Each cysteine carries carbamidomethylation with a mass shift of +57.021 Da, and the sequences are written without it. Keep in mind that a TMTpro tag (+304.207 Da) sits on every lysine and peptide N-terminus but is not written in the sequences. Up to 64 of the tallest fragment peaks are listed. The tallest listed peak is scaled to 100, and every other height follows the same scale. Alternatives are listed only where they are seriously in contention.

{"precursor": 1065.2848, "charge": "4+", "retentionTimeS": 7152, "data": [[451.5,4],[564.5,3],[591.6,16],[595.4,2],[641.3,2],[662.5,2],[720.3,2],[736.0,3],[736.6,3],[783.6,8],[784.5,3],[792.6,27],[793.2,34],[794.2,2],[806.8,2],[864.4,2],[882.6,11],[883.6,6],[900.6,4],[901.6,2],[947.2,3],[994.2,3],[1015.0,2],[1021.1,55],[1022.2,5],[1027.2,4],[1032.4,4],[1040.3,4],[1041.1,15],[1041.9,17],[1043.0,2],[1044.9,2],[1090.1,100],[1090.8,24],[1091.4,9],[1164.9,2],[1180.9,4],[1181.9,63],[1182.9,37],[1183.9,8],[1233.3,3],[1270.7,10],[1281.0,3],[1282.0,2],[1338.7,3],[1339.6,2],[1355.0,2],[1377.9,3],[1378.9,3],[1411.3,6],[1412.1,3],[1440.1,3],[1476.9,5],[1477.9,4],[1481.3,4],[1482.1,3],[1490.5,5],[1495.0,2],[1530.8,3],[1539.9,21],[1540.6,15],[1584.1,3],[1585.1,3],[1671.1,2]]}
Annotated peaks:
451.5	y_1
564.5	y_2
591.6	y_7++
736.0	b_10++
783.6	b_11-H2O++
792.6	b_11++
882.6	y_13-H2O++
947.2	b_14++
1040.3	b_16++
1041.1	y_16++
1090.8	y_17++
1181.9	b_19++ or y_7
1540.6	y_25-H2O++
Best candidate: GTNVM[Oxidation]VTHYFLPPDDAVPSDDDLGTVPDYNQLK
Confidence in the match: 0.90
Mods: oxidation on M5
Theoretical neutral mass: 4257.1073 Da
Share of listed intensity explained: 32%
Backbone bonds with an ion: 8 of 32
Source protein: Host cell factor 1 (HCFC1, P51610)
Order not shown by the fragments: G1-F10, P12-D14, D15-A16, P18-V26, P27-Q31

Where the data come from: Source species: Homo sapiens. Recorded for this sample: strain: Ramos; material: cells. The proteins underwent trypsin digestion. Frag. method: CID. Fragment masses are of low resolution, good to about 0.5 m/z.